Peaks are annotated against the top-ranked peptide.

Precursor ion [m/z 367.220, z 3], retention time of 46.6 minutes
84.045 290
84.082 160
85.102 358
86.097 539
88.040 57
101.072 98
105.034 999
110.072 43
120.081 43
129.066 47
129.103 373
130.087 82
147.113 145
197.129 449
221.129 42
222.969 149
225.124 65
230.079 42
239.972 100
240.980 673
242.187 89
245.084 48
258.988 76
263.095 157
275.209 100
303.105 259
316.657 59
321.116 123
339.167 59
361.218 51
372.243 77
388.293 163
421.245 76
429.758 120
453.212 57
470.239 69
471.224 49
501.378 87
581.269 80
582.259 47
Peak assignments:
L/I immonium	86.097
y1-H2O	129.103
Q-NH3 immonium	84.045
y3	388.293
K-NH3 immonium	84.082
y1	147.113
y7²⁺	429.758
y2	275.209
a1	101.072
y4	501.378
y1-NH3	130.087
b5-H2O	581.269
y6²⁺	372.243
y7-NH3²⁺	421.245
b2-NH3	225.124
b3-H2O	339.167
b4-H2O	453.212
D immonium	88.040
prec-H2O³⁺	361.218
b4	471.224
b5-NH3	582.259
Match: QLDNQILKK [very high]
Formula: C48H86N14O15; Theoretical neutral mass: 1098.6397 Da; Intensity explained: 42%; Precursor neutral mass: 1098.638 Da

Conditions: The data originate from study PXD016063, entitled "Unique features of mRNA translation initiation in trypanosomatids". Species in the dataset: Leishmania tarentolae and Trypanosoma cruzi strain CL Brener. The proteins were cleaved with trypsin. What were the spectra measured on? Q Exactive.